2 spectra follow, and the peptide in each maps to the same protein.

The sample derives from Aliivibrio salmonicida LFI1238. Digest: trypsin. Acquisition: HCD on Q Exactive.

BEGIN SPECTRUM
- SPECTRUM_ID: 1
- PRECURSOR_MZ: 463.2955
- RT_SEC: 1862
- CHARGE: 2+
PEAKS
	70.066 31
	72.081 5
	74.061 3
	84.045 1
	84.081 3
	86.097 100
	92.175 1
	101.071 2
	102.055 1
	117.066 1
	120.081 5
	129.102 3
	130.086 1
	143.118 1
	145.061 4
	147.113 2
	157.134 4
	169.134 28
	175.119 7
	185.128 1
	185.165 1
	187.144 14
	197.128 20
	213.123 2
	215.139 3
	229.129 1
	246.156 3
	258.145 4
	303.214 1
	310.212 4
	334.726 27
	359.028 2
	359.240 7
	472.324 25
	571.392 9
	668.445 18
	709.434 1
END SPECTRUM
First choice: SGLPVIIAR
Est. probability: 0.99
Ion assignments:
* 86.097 = imm. L/I
* 70.066 = imm. P
* 169.134 = internal-PV-28
* 334.726 = y6^2
* 472.324 = y4
* 197.128 = internal-PV
* 668.445 = y6
* 571.392 = y5
* 359.240 = y3
* 175.119 = y1
* 72.081 = imm. V
* 145.061 = b2
* 310.212 = internal-LPV
* 157.134 = internal-IA-28
* 258.145 = b3
* 246.156 = y2
* 229.129 = y2-17
* 117.066 = a2
* 185.128 = internal-IA

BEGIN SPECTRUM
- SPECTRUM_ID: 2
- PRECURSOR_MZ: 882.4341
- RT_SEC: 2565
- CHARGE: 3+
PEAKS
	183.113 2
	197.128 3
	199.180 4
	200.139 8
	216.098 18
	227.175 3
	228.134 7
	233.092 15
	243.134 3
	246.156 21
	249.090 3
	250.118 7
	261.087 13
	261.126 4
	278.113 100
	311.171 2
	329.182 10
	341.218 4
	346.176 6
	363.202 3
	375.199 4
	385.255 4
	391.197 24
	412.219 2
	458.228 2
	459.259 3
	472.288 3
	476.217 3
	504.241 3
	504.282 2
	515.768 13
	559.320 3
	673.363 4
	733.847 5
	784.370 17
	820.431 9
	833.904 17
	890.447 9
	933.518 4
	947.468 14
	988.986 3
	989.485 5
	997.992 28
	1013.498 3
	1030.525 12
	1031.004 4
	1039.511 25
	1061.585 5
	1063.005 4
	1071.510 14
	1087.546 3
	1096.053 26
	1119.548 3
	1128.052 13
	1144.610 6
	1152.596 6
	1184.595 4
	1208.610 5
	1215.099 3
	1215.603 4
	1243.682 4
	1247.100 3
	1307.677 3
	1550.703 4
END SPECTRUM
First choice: YNILM[Oxidation]TNLVTSAYDEQLREEAR
Est. probability: 0.99
Ion assignments:
* 278.113 = b2
* 997.992 = y17^2
* 1096.053 = y19-64^2
* 391.197 = b3
* 246.156 = y2
* 216.098 = internal-TN
* 784.370 = y13^2
* 833.904 = y14^2
* 947.468 = y16^2
* 261.087 = b2-17
* 1128.052 = y19^2
* 515.768 = y8^2
* 1030.525 = y8
* 329.182 = internal-TNL
* 890.447 = y15^2
* 200.139 = internal-NI-28
* 228.134 = internal-NI
* 250.118 = a2
* 1152.596 = y20-64^2
* 733.847 = y12^2
* 989.485 = y17-17^2
* 199.180 = internal-IL-28
* 261.126 = internal-LM[Oxidation]
* 1550.703 = y13-17
* 375.199 = y3
* 341.218 = internal-NIL
* 1184.595 = y20^2
* 249.090 = internal-M[Oxidation]T
* 227.175 = internal-IL
* 504.241 = y4
* 476.217 = internal-LM[Oxidation]TN
* 363.202 = a3
* 1013.498 = y8-17
* 988.986 = y17-18^2
* 1119.548 = y19-17^2
* 504.282 = b4
* 311.171 = internal-TNL-18

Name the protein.
Outer membrane protein assembly factor BamC (bamC, B6EJT1).

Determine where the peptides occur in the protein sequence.
YNILMTNLVTSAYDEQLREEAR (191-212), SGLPVIIAR (231-239).

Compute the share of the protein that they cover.
That is 31 of 350 residues, so 9%.